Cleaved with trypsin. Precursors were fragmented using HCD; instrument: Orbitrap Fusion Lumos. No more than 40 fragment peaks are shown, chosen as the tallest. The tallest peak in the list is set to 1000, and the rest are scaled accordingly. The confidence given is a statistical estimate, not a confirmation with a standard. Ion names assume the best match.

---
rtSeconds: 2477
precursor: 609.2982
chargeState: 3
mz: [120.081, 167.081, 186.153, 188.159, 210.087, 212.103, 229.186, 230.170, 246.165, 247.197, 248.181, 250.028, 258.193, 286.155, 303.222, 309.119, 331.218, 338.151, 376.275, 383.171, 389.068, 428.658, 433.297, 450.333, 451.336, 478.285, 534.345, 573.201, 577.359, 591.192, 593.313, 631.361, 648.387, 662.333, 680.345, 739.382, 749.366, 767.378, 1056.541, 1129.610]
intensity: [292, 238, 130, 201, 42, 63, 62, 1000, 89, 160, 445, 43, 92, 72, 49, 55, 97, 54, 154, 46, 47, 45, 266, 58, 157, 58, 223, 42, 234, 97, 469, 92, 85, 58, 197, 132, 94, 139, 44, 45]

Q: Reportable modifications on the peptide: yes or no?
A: Yes - a TMT 6/10/11-plex tag on the N-terminus, phosphorylation on S7 and a TMT 6/10/11-plex tag on K12.

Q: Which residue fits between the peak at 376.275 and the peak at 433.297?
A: The residue matching the gap of 57.022 is glycine (G), residue mass 57.021.

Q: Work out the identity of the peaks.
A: 376.28 -> y1 +K(tmt), 433.30 -> y2 +G, 534.35 -> y3 +T, 648.39 -> y4 +N, 331.22 -> b1 +(tmt)-T, 478.29 -> b2 +F, 593.31 -> b3 +D, 680.35 -> b4 +S, 767.38 -> b5 +S, 631.36 -> y4-NH3, 662.33 -> b4-H2O, 749.37 -> b5-H2O, 303.22 -> a1, 739.38 -> a5, 120.08 -> imm. F, 230.17 -> intact tag

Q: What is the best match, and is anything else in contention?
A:
1. (tmt)-TFDSSFS(ph)PNTGK(tmt)	high

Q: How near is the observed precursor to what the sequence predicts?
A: With a calculated m/z of 609.2973, the error comes to +1.5 ppm.

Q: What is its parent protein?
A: Non-selective voltage-gated ion channel VDAC1 (VDAC1, P21796), residues 98 to 109.

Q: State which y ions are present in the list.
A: y1, y2, y3 and y4.